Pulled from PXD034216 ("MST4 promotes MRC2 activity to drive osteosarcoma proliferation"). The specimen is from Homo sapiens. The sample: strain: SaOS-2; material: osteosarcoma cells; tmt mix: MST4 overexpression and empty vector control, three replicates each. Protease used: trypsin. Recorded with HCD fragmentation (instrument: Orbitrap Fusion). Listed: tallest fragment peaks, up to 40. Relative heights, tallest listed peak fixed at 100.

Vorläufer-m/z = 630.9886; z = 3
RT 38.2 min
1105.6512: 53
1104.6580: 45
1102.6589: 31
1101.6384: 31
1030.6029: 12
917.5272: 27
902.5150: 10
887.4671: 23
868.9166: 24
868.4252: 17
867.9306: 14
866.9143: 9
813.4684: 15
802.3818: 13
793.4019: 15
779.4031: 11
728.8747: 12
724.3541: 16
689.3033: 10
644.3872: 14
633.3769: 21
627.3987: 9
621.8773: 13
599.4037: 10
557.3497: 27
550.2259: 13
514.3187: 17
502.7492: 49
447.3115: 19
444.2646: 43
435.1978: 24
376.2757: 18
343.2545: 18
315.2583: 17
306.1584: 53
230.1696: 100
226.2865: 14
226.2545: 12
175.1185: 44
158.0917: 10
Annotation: 158.09 [y1-NH3] | 175.12 [y1] | 230.17 [tag ion] | 306.16 [y2] | 435.20 [y3] | 444.26 [b2] | 502.75 [y8++] | 550.23 [y4] | 557.35 [b3] | 644.39 [b4] | 689.30 [y5-NH3] | 724.35 [y12++] | 728.87 [b11++] | 793.40 [b12++] | 802.38 [y6-NH3] | 887.47 [b6]
ID: [TMT6plex]-VDISQDNALRDEMR [99%]
Matched intensity: 50%
Backbone bonds with an ion: 8 of 13
Species: Homo sapiens
Measured neutral mass: 1889.944 Da
Stretches of unproven order: V1-D2, Q5-D6, N7-R10